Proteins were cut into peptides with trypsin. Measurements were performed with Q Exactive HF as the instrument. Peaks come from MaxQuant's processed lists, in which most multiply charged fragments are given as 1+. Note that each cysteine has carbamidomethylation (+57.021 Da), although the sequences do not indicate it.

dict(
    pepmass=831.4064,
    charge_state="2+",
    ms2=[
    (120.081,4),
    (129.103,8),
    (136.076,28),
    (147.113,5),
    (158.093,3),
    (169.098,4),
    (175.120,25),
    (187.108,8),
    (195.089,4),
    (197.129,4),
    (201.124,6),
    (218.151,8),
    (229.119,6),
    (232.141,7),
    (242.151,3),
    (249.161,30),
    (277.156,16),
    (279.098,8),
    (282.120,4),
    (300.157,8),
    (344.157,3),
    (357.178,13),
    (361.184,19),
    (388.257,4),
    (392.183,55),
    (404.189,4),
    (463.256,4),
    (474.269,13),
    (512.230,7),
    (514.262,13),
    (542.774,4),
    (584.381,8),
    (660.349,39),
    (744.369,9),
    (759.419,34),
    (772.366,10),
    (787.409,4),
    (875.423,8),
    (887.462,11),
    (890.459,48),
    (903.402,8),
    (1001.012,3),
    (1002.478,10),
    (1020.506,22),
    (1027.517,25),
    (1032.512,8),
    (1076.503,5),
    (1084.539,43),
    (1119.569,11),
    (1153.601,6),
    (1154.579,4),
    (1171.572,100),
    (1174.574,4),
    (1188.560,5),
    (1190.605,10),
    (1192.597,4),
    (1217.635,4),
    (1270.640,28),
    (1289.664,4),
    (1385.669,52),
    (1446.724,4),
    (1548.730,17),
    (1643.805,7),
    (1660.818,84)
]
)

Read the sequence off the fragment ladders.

The precursor has m/z 831.4064 and charge 2+, which gives a neutral mass of 1660.798 Da.

The y series goes from the C-terminus, and its starting value is water plus a proton (19.018):
y1 175.120: +156.102 = R
y? 361.184: +186.064 = a gap that could be W, or A + D, or E + G
y? 474.269: +113.085 = L/I
y? 660.349: +186.080 = W
y? 759.419: +99.070 = V
y? 890.459: +131.040 = M
y? 1027.517: +137.058 = H
y? 1084.539: +57.022 = G
y? 1171.572: +87.033 = S
y? 1270.640: +99.068 = V
y? 1385.669: +115.029 = D
y? 1548.730: +163.061 = Y
Between the last y ion and the whole peptide (MH+): 113.08 = L/I

b series read N-terminus first; origin at a proton (1.007):
b2 277.156: +276.149 = a gap that could be L/I + Y
b3 392.183: +115.027 = D
b? 772.366: +380.183 = a gap, left open
b? 903.402: +131.036 = M
b? 1002.478: +99.076 = V
b? 1188.560: +186.082 = W

So far the sequence reads LYDVSGHMVWL<gap 186.064>R, with masses in place of the unread parts. L = Leu or Ile.

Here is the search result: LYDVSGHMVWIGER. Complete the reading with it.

- GE: calculated 186.064, observed 186.064
Total: 1660.803 Da calculated, 1660.798 Da from the precursor.

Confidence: secure, 99%
Peak annotations: immonium Y at 136.076 | y_1-NH3+ at 158.093 | int VS-H2O at 169.098 | y_1+ at 175.120 | int VS at 187.108 | int GH at 195.089 | a_2+ at 249.161 | b_2+ at 277.156 | int YD at 279.098 | int SGH at 282.120 | int IGE at 300.157 | y_3-NH3+ at 344.157 | y_3+ at 361.184 | b_3+ at 392.183 | y_4+ at 474.269 | y_8++ at 514.262 | y_9++ at 542.774 | y_5+ at 660.349 | a_7+ at 744.369 | y_6+ at 759.419 | b_7+ at 772.366 | y_7+ at 890.459 | b_8+ at 903.402 | b_9+ at 1002.478 | y_8+ at 1027.517 | y_9+ at 1084.539 | y_10+ at 1171.572 | b_10+ at 1188.560 | y_11+ at 1270.640 | y_12+ at 1385.669 | y_13+ at 1548.730